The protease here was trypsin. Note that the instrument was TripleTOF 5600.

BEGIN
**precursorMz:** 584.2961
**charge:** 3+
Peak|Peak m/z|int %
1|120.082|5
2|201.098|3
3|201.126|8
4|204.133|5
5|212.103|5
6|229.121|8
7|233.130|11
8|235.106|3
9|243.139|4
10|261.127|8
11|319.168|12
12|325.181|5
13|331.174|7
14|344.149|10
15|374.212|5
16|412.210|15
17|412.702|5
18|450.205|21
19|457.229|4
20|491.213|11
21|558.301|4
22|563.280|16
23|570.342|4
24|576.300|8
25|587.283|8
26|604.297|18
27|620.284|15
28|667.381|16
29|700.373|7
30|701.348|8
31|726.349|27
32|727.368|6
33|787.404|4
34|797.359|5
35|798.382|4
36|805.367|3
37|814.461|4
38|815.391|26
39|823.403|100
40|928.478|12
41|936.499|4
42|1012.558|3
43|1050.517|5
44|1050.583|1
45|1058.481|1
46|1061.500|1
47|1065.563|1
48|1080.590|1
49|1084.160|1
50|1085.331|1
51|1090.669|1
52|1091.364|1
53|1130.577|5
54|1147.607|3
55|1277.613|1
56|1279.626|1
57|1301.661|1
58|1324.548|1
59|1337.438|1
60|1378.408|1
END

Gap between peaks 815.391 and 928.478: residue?
gap=113.087; residue=leucine or isoleucine (L/I); residue mass=113.084

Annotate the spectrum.
204.13 (y2) | 450.21 (y4) | 563.28 (y5) | 726.35 (y6) | 823.40 (y7) | 412.21 (y7++) | 936.50 (y8) | 1050.52 (y9) | 229.12 (b2) | 457.23 (b4) | 604.30 (b5) | 701.35 (b6) | 815.39 (b7) | 928.48 (b8) | 1301.66 (b11) | 1130.58 (y10-NH3) | 1277.61 (y11-NH3) | 798.38 (b7-NH3) | 201.13 (a2) | 576.30 (a5) | 212.10 (int. PN) | 491.21 (int. DLDF) | 120.08 (imm. F)

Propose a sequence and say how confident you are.
LDLDFPNLPYLMDGK
ID confidence: secure